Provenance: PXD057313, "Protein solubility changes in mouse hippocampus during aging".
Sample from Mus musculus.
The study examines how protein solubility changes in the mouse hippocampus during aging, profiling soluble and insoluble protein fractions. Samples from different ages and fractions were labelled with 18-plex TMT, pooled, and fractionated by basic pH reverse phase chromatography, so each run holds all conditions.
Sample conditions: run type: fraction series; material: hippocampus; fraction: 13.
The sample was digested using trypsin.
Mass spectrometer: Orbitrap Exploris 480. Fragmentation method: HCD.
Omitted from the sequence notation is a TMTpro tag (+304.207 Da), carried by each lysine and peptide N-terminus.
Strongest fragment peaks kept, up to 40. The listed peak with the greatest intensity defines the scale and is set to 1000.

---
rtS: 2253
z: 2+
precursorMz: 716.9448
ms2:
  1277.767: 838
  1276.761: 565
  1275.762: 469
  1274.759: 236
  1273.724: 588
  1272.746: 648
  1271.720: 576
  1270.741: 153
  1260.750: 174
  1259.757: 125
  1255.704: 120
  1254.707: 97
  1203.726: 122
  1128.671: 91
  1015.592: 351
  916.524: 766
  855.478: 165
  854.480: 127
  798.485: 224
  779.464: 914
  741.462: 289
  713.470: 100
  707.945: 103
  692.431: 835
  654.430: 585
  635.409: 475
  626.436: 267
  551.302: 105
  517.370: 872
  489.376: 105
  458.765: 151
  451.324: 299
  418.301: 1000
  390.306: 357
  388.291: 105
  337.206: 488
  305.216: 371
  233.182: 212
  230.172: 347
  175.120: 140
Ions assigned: {"intact tag": 305.22, "a1": 390.31, "b1": 418.30, "y1": 451.32, "y6^2": 458.77, "a2": 489.38, "b2": 517.37, "a3": 626.44, "y3": 635.41, "b3": 654.43, "y4": 692.43, "parent-H2O^2": 707.95, "a4": 713.47, "b4": 741.46, "y5": 779.46, "b5": 798.49, "y6": 916.52, "y7": 1015.59}
Top candidate: LVHSGPSK 99%
PTMs: only the fixed ones | Elemental formula: C52[13C]14H111N13[15N]4O17 | Mass error: +3.9 ppm | Share of listed intensity explained: 55% | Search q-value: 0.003 | Protein: Alpha-1-syntrophin (Snta1, Q61234) | Organism: Mus musculus | Order taken from the database: P6-S7